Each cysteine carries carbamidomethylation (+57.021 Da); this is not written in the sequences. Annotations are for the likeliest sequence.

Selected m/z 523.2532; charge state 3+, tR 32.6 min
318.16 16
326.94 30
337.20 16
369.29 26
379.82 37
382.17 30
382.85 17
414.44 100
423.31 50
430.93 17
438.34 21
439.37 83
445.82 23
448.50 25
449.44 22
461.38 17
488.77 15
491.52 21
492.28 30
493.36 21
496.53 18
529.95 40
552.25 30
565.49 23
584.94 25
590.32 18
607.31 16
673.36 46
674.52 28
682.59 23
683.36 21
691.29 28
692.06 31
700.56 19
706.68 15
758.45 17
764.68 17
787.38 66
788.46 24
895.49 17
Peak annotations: [(439.37, "y3 +TYR"), (673.36, "y5 +YA"), (787.38, "y6 +N"), (700.56, "y12++"), (337.20, "b4"), (438.34, "b5 +T"), (552.25, "b6 +N"), (895.49, "b9 +TQN"), (448.50, "b9++"), (529.95, "b10++ +Y"), (565.49, "b11++ +A"), (788.46, "y6 isotope")]
Sequences that fit:
  PAPATNTQNYATYR - almost certain, 99%
Modifications: none; Calculated monoisotopic mass: 1566.7427 Da; Bonds covered: 8 of 13; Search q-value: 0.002; Measured neutral mass: 1566.738 Da; Order not fixed by the main ion series: P1-A2, P3-A4, T7-Q8, T12-R14

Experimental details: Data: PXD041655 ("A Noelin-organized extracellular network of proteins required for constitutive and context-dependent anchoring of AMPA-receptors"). Species listed for the study: Mus musculus and Rattus norvegicus. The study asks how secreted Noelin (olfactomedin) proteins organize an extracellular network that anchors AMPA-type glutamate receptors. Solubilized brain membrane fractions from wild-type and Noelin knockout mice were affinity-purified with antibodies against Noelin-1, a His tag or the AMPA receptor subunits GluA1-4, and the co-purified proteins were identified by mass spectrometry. Cleavage enzyme: trypsin. MS/MS fragmentation: CID. Fragments were measured at unit resolution, so match them within 0.5 m/z.